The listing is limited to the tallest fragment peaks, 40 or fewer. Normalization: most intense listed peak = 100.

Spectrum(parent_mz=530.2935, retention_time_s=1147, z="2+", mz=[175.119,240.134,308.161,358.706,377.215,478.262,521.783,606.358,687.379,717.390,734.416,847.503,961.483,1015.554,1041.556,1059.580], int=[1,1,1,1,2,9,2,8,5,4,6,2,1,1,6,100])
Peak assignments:
ion	m/z
y1	175.119
y3	377.215
y4	478.262
y5	606.358
y6	734.416
y7	847.503
y6-NH3	717.390
y6-H2O²⁺	358.706
b3-H2O	308.161
p-NH3²⁺	521.783
p	1059.580
Call: [-17.0265]-QTIQKTTTR, 0.99
Modified residues: cyclisation to pyroglutamate on the N-terminus
Molecular formula: C44H78N14O16
Calculated monoisotopic mass: 1058.5720 Da
Precursor error: +0.4 ppm
Intensity explained: 90%
Species: Homo sapiens
Observed mass: 1058.572 Da

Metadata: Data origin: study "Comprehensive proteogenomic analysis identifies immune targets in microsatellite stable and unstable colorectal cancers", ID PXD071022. Sampled organism(s): Homo sapiens. Experimental condition: material: primary tumor tissue (colon); clinical group: colorectal adenocarcinoma; extract: HLA class I peptides (W6/32 immunoprecipitation). There was no protease digestion in this experiment. The data come from Orbitrap Ascend.